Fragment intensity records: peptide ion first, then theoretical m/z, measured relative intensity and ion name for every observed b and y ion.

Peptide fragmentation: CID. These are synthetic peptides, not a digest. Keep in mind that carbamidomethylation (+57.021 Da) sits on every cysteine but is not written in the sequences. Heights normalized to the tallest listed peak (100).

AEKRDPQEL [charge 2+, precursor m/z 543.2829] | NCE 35
201.087[3] b2
243.145[6] b4²⁺
413.214[6] b7²⁺
443.243[94] y7²⁺
477.736[28] b8²⁺
485.283[5] b4
486.256[84] y4
507.764[5] y8²⁺
600.310[100] b5
601.283[25] y5
757.384[4] y6
825.421[8] b7
885.479[4] y7

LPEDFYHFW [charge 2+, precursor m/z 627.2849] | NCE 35
205.097[7] y1
211.144[2] b2
340.187[2] b3
352.166[14] y2
400.182[2] y5²⁺
451.706[17] b7²⁺
455.214[5] b4
489.224[12] y3
522.216[1] y7²⁺
525.240[25] b8²⁺
570.743[100] y8²⁺
602.282[5] b5
652.288[18] y4
765.345[17] b6
799.356[6] y5
902.404[21] b7
914.383[9] y6
1043.426[12] y7
1049.473[12] b8
1140.479[4] y8

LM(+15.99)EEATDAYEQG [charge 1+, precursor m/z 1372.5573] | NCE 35
519.212[3] b4
590.249[5] b5
682.268[4] y6
691.297[5] b6
783.316[10] y7
806.324[16] b7
854.353[6] y8
877.361[33] b8
983.395[5] y9
1040.424[78] b9
1112.438[7] y10
1169.467[74] b10
1259.473[3] y11
1297.525[100] b11

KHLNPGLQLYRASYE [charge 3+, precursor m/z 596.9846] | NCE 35
266.161[1] b2
311.124[14] y2
324.185[2] b6²⁺
379.245[5] b3
380.727[10] b7²⁺
394.682[2] y6²⁺
398.156[2] y3
444.756[27] b8²⁺
451.224[7] y7²⁺
469.193[5] y4
493.288[6] b4
501.298[64] b9²⁺
515.254[6] y8²⁺
571.796[1] y9²⁺
582.830[8] b10²⁺
625.294[8] y5
647.362[3] b6
648.833[11] y11²⁺
660.880[21] b11²⁺
696.399[10] b12²⁺
705.854[5] y12²⁺
739.915[37] b13²⁺
760.446[9] b7
762.396[3] y13²⁺
788.357[32] y6
821.447[100] b14²⁺
830.926[3] y14²⁺
888.505[4] b8
901.441[18] y7
1001.589[1] b9
1029.500[5] y8

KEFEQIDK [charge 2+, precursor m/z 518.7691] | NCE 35
147.113[2] y1
258.145[7] b2
262.140[17] y2
331.661[2] b5²⁺
375.224[7] y3
388.203[5] b6²⁺
390.200[1] y6²⁺
405.213[8] b3
445.716[5] b7²⁺
454.722[3] y7²⁺
503.282[23] y4
534.256[8] b4
632.325[11] y5
662.314[5] b5
775.398[14] b6
779.393[79] y6
890.425[53] b7
908.436[100] y7

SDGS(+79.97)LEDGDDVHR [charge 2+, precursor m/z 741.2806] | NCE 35
260.088[2] b3
312.178[18] y2
349.664[2] y6²⁺
407.178[5] y7²⁺
411.246[21] y3
427.086[6] b4
471.699[8] y8²⁺
526.273[22] y4
528.241[6] y9²⁺
540.170[9] b5
611.740[42] y10²⁺
641.300[25] y5
654.225[12] b12²⁺
669.213[14] b6
697.765[36] y12²⁺
698.322[100] y6
784.240[5] b7
813.349[62] y7
942.391[38] y8
956.288[5] b9
1055.475[16] y9
1071.315[8] b10
1222.474[2] y10
1279.495[3] y11
1307.442[9] b12

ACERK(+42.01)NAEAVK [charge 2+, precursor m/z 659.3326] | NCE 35
232.075[2] b2
246.181[13] y2
317.218[27] y3
361.118[2] b3
401.187[4] b6²⁺
436.706[7] b7²⁺
446.261[9] y4
479.277[20] y8²⁺
501.227[32] b8²⁺
517.298[16] y5
536.746[59] b9²⁺
543.799[5] y9²⁺
586.280[14] b10²⁺
623.814[6] y10²⁺
631.341[11] y6
687.324[8] b5
801.367[29] b6
872.404[20] b7
957.548[2] y8
1001.447[74] b8
1072.484[82] b9
1086.590[2] y9
1171.552[100] b10

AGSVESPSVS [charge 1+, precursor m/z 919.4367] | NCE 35
292.150[1] y3
389.203[13] y4
444.209[3] b5
476.235[86] y5
531.241[6] b6
605.278[13] y6
628.294[8] b7
704.346[3] y7
715.326[4] b8
791.378[4] y8
814.394[100] b9

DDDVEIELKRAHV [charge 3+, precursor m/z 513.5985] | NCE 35
231.061[17] b2
346.088[18] b3
362.235[5] y6²⁺
426.756[10] y7²⁺
445.157[7] b4
482.283[2] y4
483.298[16] y8²⁺
547.819[66] y9²⁺
574.199[2] b5
597.354[37] y10²⁺
654.867[100] y11²⁺
711.355[11] b12²⁺
712.381[14] y12²⁺
852.505[1] y7

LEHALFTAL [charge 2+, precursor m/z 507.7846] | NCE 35
203.139[22] y2
243.134[1] b2
304.187[13] y3
380.193[2] b3
406.719[5] b7²⁺
442.237[100] b8²⁺
451.255[26] y4
564.339[29] y5
635.376[2] y6
711.382[35] b6
772.435[2] y7
812.430[41] b7
883.467[59] b8
901.478[1] y8

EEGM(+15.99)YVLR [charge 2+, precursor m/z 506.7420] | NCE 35
175.119[34] y1
259.092[4] b2
288.203[100] y2
349.189[6] y5²⁺
377.699[26] y6²⁺
387.271[47] y3
442.221[5] y7²⁺
463.149[4] b4
550.335[75] y4
626.213[3] b5
697.370[3] y5
725.281[2] b6
754.392[20] y6
838.365[2] b7

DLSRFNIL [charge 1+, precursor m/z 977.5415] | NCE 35
472.251[5] b4
619.320[2] b5
662.398[3] y5
733.363[7] b6
749.430[10] y6
846.447[13] b7
862.515[100] y7